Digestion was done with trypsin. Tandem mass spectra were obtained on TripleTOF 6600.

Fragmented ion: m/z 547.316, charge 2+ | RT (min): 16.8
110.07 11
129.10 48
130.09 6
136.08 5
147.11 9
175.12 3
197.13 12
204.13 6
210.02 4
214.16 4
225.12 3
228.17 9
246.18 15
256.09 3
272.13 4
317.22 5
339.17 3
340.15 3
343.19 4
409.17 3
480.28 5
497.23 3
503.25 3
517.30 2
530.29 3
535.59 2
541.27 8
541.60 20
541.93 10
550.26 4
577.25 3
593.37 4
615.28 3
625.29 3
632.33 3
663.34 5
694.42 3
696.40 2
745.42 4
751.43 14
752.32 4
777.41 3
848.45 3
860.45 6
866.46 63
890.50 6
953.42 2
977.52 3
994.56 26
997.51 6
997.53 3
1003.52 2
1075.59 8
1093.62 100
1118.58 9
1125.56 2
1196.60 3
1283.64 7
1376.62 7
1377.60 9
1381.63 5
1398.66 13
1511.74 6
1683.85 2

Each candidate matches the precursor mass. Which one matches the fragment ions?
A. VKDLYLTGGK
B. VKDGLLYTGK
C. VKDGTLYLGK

Best fit: C
How many b and y ions match? 8 for A, 9 for B and 13 for C.

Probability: 99%
Fragment annotation:
* 147.11 = y1
* 204.13 = y2
* 317.22 = y3
* 480.28 = y4
* 593.37 = y5
* 694.42 = y6
* 751.43 = y7
* 866.46 = y8
* 994.56 = y9
* 228.17 = b2
* 343.19 = b3
* 777.41 = b7
* 890.50 = b8
* 129.10 = y1-H2O
* 130.09 = y1-NH3
* 848.45 = y8-H2O
* 977.52 = y9-NH3
* 1093.62 = parent
* 136.08 = immonium Y
Looks chimeric with: QLDSAQHDLDRDVK/3 at m/z 547.27, with y2 246.18, y4 517.30, y5 632.33, y7 860.45, y8 997.51, y9 1125.56, y10 1196.60, y11 1283.64, y12 1398.66, y13 1511.74